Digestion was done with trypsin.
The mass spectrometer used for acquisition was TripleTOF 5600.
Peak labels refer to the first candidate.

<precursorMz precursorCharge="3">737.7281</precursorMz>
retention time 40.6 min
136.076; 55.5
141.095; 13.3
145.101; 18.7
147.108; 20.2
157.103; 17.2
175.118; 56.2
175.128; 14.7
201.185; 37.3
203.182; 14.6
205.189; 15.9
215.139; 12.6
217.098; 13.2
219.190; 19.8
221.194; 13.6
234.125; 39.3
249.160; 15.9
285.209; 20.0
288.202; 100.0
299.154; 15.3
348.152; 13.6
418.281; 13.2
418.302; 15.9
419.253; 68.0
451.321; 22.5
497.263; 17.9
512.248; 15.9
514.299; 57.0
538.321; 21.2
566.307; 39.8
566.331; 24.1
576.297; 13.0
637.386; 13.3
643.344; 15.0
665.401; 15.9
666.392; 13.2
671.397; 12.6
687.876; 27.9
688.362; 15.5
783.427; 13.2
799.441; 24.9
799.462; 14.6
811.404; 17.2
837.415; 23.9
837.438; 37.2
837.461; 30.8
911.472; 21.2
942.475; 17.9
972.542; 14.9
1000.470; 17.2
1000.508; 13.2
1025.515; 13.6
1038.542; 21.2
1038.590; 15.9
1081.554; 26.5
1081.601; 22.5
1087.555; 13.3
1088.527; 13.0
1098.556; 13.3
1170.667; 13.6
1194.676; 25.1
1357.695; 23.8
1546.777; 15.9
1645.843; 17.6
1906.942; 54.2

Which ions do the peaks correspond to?
175.118	y1 +R
288.202	y2 +L
514.299	y4 +PE
799.441	y6 +ER
687.876	y11 2+
1546.777	y13 +GD
1645.843	y14 +V
419.253	b1 +[iTRAQ8plex]-N
566.331	b2 +F
665.401	b3 +V
837.438	b5 +GD
1000.508	b6 +Y
497.263	y4-NH3
911.472	y7-NH3
1081.554	y9-NH3
1357.695	y11-NH3
1906.942	b14-NH3
538.321	a2
637.386	a3
512.248	int(EERP)
136.076	immonium Y

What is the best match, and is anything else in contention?
1) [iTRAQ8plex]-NFVGDYLGLEERPELR (confidence 99%)

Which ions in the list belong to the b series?
b1, b2, b3, b5 and b6.

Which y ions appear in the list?
y1, y2, y4, y6, y11, y13 and y14.